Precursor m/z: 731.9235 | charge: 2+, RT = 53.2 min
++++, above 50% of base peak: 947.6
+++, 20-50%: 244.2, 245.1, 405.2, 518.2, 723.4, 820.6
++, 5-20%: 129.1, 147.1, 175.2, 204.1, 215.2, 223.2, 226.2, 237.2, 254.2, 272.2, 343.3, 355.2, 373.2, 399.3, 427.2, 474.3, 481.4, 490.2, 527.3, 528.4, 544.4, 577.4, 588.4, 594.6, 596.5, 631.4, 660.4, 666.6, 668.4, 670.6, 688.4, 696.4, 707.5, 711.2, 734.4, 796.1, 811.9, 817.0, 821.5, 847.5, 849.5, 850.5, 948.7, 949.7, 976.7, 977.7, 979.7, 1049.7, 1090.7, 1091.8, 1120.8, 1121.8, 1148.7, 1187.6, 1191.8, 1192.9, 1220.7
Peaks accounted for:
y1-H2O	129.1
y1	147.1
y2-H2O	226.2
y2 or a3	244.2
b3-H2O	254.2
b3	272.2
y3	343.3
b4-H2O	355.2
b4	373.2
b6-NH3	527.3
b6	544.4
y11++	596.5
y6	707.5
y7	820.6
y7 isotope	821.5
y9	976.7
y9 isotope	977.7
y10	1090.7
y10 isotope	1091.8
b11	1120.8
y11	1191.8
y11 isotope	1192.9
Top hit: ASLTNGVLQVHVPK
Match confidence: 99%
PTMs: none
Molecular formula: C65H111N19O19
Matched intensity: 35%
Cleavages seen: 8 of 13
Precursor neutral mass: 1461.832 Da

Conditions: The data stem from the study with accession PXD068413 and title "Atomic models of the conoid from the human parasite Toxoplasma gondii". Sample organism: Toxoplasma gondii. Enzymatic digestion was performed using trypsin. Mass spectrometer: Orbitrap Eclipse. MS2 resolution: low (0.5 m/z tolerance).